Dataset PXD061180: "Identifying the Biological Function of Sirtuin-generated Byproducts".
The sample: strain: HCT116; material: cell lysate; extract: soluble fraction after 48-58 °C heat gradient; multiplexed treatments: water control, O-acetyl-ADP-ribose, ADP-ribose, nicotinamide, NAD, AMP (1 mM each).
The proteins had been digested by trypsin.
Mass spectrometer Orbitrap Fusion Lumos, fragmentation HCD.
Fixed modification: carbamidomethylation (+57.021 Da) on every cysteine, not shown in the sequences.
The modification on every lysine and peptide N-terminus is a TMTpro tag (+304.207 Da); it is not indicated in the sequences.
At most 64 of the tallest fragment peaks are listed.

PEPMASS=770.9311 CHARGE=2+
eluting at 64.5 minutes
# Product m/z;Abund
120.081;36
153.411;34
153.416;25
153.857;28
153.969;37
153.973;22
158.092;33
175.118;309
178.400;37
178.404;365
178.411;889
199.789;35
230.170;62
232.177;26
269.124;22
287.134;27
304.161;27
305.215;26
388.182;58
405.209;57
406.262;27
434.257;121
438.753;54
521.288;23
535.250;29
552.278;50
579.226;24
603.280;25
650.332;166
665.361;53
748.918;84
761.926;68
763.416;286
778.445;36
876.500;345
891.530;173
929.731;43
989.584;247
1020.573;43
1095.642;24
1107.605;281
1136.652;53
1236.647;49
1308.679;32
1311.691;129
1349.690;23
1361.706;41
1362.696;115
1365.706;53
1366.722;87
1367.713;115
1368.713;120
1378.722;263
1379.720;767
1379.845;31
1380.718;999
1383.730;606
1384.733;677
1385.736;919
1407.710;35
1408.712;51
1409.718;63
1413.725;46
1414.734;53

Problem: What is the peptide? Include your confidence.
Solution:
  ESELLLFTER	99%

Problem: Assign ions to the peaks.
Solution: 120.08 [Imm-F], 158.09 [y1-17], 175.12 [y1], 287.13 [y2-17], 304.16 [y2], 305.22 [tag ion], 388.18 [y3-17], 405.21 [y3], 406.26 [a1], 434.26 [b1], 521.29 [b2], 535.25 [y4-17], 552.28 [y4], 650.33 [b3], 665.36 [y5], 761.93 [prec-18^2], 763.42 [b4], 778.45 [y6], 876.50 [b5], 891.53 [y7], 989.58 [b6], 1020.57 [y8], 1107.61 [y9], 1136.65 [b7]

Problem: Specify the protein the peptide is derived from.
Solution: Coiled-coil domain-containing protein 186 (CCDC186, Q7Z3E2), residues 585 to 594.

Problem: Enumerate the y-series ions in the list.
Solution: y1, y2, y3, y4, y5, y6, y7, y8 and y9.

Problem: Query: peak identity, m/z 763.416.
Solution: Peak at m/z 763.416, assigned b4: the first 4 residues (ESEL), charge 1+.

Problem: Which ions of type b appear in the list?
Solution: b1, b2, b3, b4, b5, b6 and b7.